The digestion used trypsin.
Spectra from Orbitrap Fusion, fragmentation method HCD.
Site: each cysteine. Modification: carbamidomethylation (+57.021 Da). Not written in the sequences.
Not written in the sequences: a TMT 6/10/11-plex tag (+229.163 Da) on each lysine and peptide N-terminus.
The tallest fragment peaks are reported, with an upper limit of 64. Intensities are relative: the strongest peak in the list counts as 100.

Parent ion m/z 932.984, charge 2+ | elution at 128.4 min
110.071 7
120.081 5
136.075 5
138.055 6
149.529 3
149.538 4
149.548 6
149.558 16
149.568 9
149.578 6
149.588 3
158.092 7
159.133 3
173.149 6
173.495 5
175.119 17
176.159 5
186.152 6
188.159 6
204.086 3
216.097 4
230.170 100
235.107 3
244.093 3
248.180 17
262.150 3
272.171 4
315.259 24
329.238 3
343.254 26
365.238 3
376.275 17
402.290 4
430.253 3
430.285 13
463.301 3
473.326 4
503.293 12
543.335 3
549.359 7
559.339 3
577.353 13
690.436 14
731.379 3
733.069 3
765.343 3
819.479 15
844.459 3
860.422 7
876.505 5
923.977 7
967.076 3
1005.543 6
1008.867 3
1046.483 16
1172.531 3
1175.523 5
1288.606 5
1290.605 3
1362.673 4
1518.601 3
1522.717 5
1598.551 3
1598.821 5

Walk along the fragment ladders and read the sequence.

The precursor is at m/z 932.984, its charge is 2+, and its neutral mass is 1863.953 Da.

Start at 19.018 (water plus a proton) and follow the y series from the C-terminus:
y1 175.119: +156.101 = R
y2 262.150: +87.031 = S
y4 503.293: +241.143 = a gap (could be L/I + Q, in either order)
y(n) 860.422: +357.129 = a gap, not read here
y(n) 1046.483: +186.061 = a gap (could be W, or A + D, or E + G, in either order)
y(n) 1175.523: +129.040 = E
y(n) 1288.606: +113.083 = L/I
y(n) 1522.717: +234.111 = a gap (could be A + Y, or F + S, or H + P, in either order)
Last y -> MH+ (whole peptide): 342.24 = L/I with the terminal +229.16

In the b series, reading runs from the N-terminus and begins at a proton (1.007):
b1 343.254: +342.247 = L/I with the terminal +229.16
b2 430.285: +87.031 = S
b3 577.353: +147.068 = F
b4 690.436: +113.083 = L/I
b5 819.479: +129.043 = E
b6 876.505: +57.026 = G
b7 1005.543: +129.038 = E
b(n) 1362.673: +357.130 = a gap, not read here

The steps fix LSFLEGE<357.130><241.143>SR, where a mass stands for residues that they leave open. Read L as L or I.

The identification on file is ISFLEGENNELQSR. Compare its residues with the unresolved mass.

357.130 Da is NNE, whose residues add up to 357.128.
241.143 Da is LQ, whose residues add up to 241.143.
The peptide's calculated mass is 1863.953 Da.

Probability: 0.99
Peak identities: immonium F (120.081), y1-NH3 (158.092), y1 (175.119), int QS (216.097), whole tag (230.170), int SF (235.107), int EN (244.093), y2 (262.150), a1 (315.259), b1 (343.254), a2 (402.290), b2 (430.285), y4 (503.293), a3 (549.359), b3-H2O (559.339), b3 (577.353), b4 (690.436), b5 (819.479), y7 (860.422), b6 (876.505), parent-H2O++ (923.977), b7 (1005.543), y9 (1046.483), y10 (1175.523), y11 (1288.606), b10 (1362.673), y13 (1522.717)